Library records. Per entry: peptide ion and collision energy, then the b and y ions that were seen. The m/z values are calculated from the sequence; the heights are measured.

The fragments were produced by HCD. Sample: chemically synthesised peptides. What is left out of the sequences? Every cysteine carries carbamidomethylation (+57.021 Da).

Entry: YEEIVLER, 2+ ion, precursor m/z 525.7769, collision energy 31
175.12 120 y1
258.66 10 y4^2+
293.11 440 b2
304.16 60 y2
417.25 220 y3
422.16 190 b3
516.31 420 y4
535.24 30 b4
629.40 360 y5
758.44 999 y6
887.48 310 y7

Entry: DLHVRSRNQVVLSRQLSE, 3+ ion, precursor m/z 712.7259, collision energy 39
148.06 999 y1
229.12 529 b2
235.09 360 y2
311.18 70 b5^2+
366.18 719 b3
432.74 170 b7^2+
465.25 110 b4
489.77 330 b8^2+
553.79 180 b9^2+
603.33 130 b10^2+
652.86 220 b11^2+
709.40 240 b12^2+
719.37 350 y6
752.92 130 b13^2+
758.42 260 y13^2+
830.97 230 b14^2+
832.45 549 y7
931.52 529 y8
1030.59 160 y9

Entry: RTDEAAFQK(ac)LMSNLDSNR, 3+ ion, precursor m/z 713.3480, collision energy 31
175.12 130 y1
289.16 20 y2
373.18 40 b3
376.19 270 y3
491.22 250 y4
545.27 999 b9^2+
573.26 130 b5
601.81 40 b10^2+
604.30 140 y5
644.30 430 b6
718.35 280 y6
791.37 310 b7
805.38 959 y7
919.43 629 b8
1049.50 599 y9
1089.53 529 b9
1202.62 250 b10
1219.61 230 y10
1333.66 40 b11

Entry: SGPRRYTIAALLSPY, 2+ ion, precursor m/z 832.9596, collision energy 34
182.08 60 y1
279.13 999 y2
366.17 230 y3
398.21 30 b4
409.72 10 b7^2+
466.26 10 b8^2+
501.78 90 b9^2+
537.30 300 b10^2+
554.32 20 b5
593.84 430 b11^2+
650.38 330 b12^2+
693.90 330 b13^2+
717.38 10 b6
742.42 40 b14^2+
760.93 10 y13^2+
789.44 10 y14^2+
1073.59 20 b10
1186.67 30 b11
1299.75 30 b12

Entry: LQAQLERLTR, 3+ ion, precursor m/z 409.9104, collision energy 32
175.12 110 y1
242.15 60 b2
273.18 60 y4^2+
276.17 20 y2
337.70 20 y5^2+
389.25 40 y3
394.24 50 y6^2+
441.25 10 b4
458.27 80 y7^2+
493.79 999 y8^2+
557.82 529 y9^2+

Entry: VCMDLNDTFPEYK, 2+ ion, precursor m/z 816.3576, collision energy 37
147.11 150 y1
260.11 509 b2
310.18 589 y2
439.22 110 y3
506.17 60 b4
536.27 999 y4
683.34 90 y5
784.39 110 y6
899.41 60 y7
1013.46 90 y8
1126.54 50 y9
1241.57 50 y10
1372.61 50 y11

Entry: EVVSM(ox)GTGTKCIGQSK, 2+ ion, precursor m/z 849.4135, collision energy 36
147.11 180 y1
229.12 999 b2
234.14 490 y2
328.19 100 b3
362.20 60 y3
415.22 60 b4
419.22 579 y4
532.31 170 y5
540.28 60 y10^2+
568.79 100 y11^2+
642.31 70 y12^2+
685.82 330 y13^2+
692.34 420 y6
735.36 90 y14^2+
820.43 270 y7
978.50 340 y9
1079.55 160 y10
1136.57 669 y11
1370.64 160 y13

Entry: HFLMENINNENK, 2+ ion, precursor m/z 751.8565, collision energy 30
147.11 90 y1
261.16 300 y2
285.13 999 b2
390.20 50 y3
398.22 240 b3
504.24 130 y4
529.26 100 b4
557.26 20 b9^2+
618.28 240 y5
621.78 10 b10^2+
658.30 110 b5
731.37 100 y6
772.34 200 b6
845.41 150 y7
885.43 170 b7
974.45 220 y8
999.47 100 b8
1105.49 380 y9
1113.51 60 b9
1218.58 689 y10
1242.56 80 b10
1356.60 20 b11
1365.65 270 y11

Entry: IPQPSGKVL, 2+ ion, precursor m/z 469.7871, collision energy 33
132.10 90 y1
211.14 110 b2
231.17 100 y2
300.69 40 y6^2+
339.20 120 b3
354.71 20 b7^2+
359.27 20 y3
404.24 40 b8^2+
413.25 360 y8^2+
416.29 50 y4
503.32 70 y5
523.29 10 b5
580.31 140 b6
600.37 999 y6
708.40 130 b7
728.43 20 y7
807.47 20 b8
825.48 80 y8

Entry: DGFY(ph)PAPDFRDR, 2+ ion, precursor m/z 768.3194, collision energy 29
175.12 140 y1
290.15 30 y2
320.12 80 b3
403.20 120 y6^2+
487.25 999 y8^2+
563.15 140 b4
593.32 130 y4
608.76 120 y9^2+
660.21 10 b5
682.30 30 y10^2+
710.81 539 y11^2+
731.24 70 b6
805.40 140 y6
876.43 10 y7
943.32 20 b8
973.48 90 y8
1216.51 10 y9
1246.49 30 b10
1361.52 50 b11

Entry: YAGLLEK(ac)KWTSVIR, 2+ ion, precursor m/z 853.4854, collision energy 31
175.12 230 y1
235.11 220 b2
288.20 90 y2
292.13 719 b3
387.27 60 y3
405.21 260 b4
445.27 20 y7^2+
473.27 70 b8^2+
474.30 180 y4
518.30 80 b5
530.32 140 y8^2+
575.35 410 y5
594.84 120 y9^2+
647.34 100 b6
651.38 330 y10^2+
707.92 130 y11^2+
736.44 659 y12^2+
761.43 999 y6
771.95 400 y13^2+
817.45 110 b7
889.53 729 y7
945.54 50 b8
1059.63 639 y8
1131.62 70 b9
1188.67 879 y9
1232.67 40 b10
1301.76 719 y10
1414.84 40 y11
1418.77 10 b12
1471.86 160 y12
1531.85 10 b13

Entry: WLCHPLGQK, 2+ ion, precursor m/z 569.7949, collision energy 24
147.11 383 y1
300.17 319 b2
332.19 106 y3
340.20 21 y6^2+
420.21 383 y7^2+
445.28 42 y4
460.20 213 b3
476.76 234 y8^2+
542.33 553 y5
597.26 149 b4
679.39 340 y6
807.40 106 b6
839.42 999 y7
864.42 106 b7
952.50 213 y8
992.48 191 b8